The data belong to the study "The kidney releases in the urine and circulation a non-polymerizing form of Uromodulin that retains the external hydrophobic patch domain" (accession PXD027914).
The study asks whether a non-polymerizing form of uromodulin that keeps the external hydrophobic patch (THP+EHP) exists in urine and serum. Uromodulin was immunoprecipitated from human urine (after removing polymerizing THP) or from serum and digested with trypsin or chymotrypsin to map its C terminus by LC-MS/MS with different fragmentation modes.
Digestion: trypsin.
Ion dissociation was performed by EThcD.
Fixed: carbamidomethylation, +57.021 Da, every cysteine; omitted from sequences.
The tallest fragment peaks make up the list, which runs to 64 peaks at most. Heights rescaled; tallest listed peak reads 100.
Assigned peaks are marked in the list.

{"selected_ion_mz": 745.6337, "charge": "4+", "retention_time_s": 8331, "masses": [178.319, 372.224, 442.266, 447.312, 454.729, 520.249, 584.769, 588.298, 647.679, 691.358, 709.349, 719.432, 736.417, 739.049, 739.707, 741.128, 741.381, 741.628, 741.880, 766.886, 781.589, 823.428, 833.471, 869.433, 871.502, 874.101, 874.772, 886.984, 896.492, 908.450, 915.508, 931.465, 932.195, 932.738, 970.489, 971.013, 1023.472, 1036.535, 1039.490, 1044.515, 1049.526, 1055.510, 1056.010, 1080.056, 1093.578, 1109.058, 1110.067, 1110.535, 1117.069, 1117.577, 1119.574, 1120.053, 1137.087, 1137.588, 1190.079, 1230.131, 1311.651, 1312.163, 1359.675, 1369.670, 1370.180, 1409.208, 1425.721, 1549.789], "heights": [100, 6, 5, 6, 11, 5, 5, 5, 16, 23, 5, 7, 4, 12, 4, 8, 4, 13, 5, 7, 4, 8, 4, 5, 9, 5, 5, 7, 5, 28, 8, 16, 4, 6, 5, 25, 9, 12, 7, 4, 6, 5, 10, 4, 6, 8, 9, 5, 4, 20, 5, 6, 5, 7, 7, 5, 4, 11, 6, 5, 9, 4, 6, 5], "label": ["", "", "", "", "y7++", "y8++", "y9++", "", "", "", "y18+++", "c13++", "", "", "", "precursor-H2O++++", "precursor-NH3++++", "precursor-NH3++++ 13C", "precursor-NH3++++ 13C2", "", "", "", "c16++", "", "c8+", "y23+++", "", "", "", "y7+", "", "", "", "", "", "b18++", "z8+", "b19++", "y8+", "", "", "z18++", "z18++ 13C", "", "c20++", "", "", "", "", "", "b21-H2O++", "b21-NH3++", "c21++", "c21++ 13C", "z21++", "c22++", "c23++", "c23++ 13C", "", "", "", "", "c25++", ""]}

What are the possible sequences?
* FVLPQAPTRPVTINGGYEMPSWYDIK | high

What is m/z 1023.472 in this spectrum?
The peak at m/z 1023.472 is z8+: the last 8 residues (MPSWYDIK), charge 1+.

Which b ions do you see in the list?
b18 and b19.